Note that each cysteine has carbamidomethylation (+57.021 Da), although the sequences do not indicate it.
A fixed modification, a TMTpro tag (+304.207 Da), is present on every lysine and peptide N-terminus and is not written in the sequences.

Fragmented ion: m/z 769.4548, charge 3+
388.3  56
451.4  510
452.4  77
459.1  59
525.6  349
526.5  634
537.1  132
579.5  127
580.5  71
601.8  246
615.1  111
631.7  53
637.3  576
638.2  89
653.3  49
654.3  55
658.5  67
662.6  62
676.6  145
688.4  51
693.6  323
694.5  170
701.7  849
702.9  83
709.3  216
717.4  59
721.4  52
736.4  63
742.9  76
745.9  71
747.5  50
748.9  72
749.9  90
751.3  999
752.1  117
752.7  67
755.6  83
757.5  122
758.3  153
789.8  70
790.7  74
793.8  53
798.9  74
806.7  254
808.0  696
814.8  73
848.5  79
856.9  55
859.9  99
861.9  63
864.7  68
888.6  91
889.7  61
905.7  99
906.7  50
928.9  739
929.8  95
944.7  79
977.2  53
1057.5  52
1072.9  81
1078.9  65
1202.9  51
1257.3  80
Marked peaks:
  451.4 y1 +K
  579.5 y2 +Q
  693.6 y3 +N
  806.7 y4 +I
  905.7 y5 +V
  859.9 y12 2+
  814.8 b5
  1072.9 b7 +EE
  537.1 b7 2+
  601.8 b8 2+ +E
  637.3 b9 2+ +A
  701.7 b10 2+ +E
  751.3 b11 2+ +V
  808.0 b12 2+ +I
  864.7 b13 2+ +N
  928.9 b14 2+ +Q
  676.6 y3-NH3
  888.6 y5-NH3
  452.4 y1 isotope
  694.5 y3 isotope
  889.7 y5-NH3 isotope
  906.7 y5 isotope
Matches:
1. LVALLEEEAEVINQK [99%]
PTMs: only the fixed ones
Precursor mass error: +1.5 ppm
Explained intensity: 62%
Bond coverage: 10 of 14
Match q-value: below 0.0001
Protein match: Bcl-2-like protein 12 (BCL2L12, Q9HB09)
Residues: 129-143
Taxon: Homo sapiens
Measured neutral mass: 2305.343 Da
Order not fixed by the main ion series: L1-A3

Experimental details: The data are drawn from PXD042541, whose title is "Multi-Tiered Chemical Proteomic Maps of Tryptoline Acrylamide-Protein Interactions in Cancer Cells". The origin of the sample is Homo sapiens. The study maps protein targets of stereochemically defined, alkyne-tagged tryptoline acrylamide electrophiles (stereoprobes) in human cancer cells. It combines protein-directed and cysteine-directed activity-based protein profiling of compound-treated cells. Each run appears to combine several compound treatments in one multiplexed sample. The sample: strain: Ramos; material: cells. Protease used: trypsin. Ion dissociation was performed by CID. MS2 resolution: low (0.5 m/z tolerance).